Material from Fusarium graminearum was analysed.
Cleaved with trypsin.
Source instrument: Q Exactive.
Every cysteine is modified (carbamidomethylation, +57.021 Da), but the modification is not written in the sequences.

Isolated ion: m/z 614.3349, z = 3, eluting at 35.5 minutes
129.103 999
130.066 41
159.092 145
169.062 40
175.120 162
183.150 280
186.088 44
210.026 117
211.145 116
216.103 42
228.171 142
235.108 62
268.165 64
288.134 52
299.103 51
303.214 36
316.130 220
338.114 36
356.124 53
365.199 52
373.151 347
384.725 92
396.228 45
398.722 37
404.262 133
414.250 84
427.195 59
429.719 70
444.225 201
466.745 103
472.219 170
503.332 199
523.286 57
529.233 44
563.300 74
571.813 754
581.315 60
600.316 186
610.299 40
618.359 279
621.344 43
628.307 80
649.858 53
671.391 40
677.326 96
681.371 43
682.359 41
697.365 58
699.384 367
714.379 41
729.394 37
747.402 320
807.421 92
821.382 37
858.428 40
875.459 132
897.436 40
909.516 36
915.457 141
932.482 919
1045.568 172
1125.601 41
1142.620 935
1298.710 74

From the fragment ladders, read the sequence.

The neutral mass calculated from the precursor m/z 614.3349 and charge 3+ is 1839.983 Da.

The y series goes from the C-terminus, and its starting value is water plus a proton (19.018):
y1 175.120: +156.102 = R
y2 303.214: +128.094 = K
y3 404.262: +101.048 = T
y4 503.332: +99.070 = V
y5 618.359: +115.027 = D
y6 747.402: +129.043 = E
y7 875.459: +128.057 = Q
y8 932.482: +57.023 = G
y9 1045.568: +113.086 = L/I
y10 1142.620: +97.052 = P
y 1298.710: +156.090 = possibly R, or G + V (order not shown)
MH+ - last y ion: 542.28 = an unresolved gap

The b series is read from the N-terminus and starts from a proton (1.007):
b2 228.171: +227.164 = possibly K + V (order not shown)
b3 414.250: +186.079 = W
b 600.316: +186.066 = possibly W, or A + D, or E + G (order not shown)
b 699.384: +99.068 = V
b 909.516: +210.132 = possibly L/I + P (order not shown)

Joining the ladders at b 414.250 and y 1298.710: 129.04 = E
Joining the ladders at b 600.316 and y 1298.710: 57.03 = G

Reading, N- to C-terminus: [gap 227.164]WEGVPLGQEDVTKR (unresolved stretches are given as masses). L = Leu or Ile.

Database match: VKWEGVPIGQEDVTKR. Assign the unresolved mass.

227.164 Da is VK, whose residues add up to 227.163.
The whole peptide comes to 1839.984 Da, against 1839.983 measured.

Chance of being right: 98%
What each peak is: 1142.620: y(10), 932.482: y(8), 571.813: y(10)^2+, 699.384: b(6), 373.151: int(WEG), 747.402: y(6), 618.359: y(5), 316.130: int(WE), 444.225: int(KWE), 503.332: y(4), 600.316: b(5), 1045.568: y(9), 472.219: int(WEGV), 175.120: y(1), 159.092: immonium W, 228.171: b(2), 915.457: y(8)-NH3, 404.262: y(3), 875.459: y(7), 211.145: b(2)-NH3, 466.745: y(8)^2+, 807.421: y(14)^2+, 414.250: b(3), 563.300: y(10)-NH3^2+, 1298.710: y(12), 429.719: y(7)-NH3^2+, 268.165: int(PIG), 581.315: y(15)^3+, 523.286: y(9)^2+, 649.858: y(12)^2+, 365.199: y(6)-H2O^2+, 288.134: int(WE-CO), 396.228: int(PIGQ), 186.088: int(GQ), 621.344: y(11)^2+, 681.371: b(6)-H2O, 714.379: y(13)^2+, 1125.601: y(10)-NH3, 682.359: b(6)-NH3, 858.428: y(7)-NH3, 671.391: a(6), 729.394: y(6)-H2O, 398.722: b(7)^2+, 303.214: y(2), 909.516: b(8)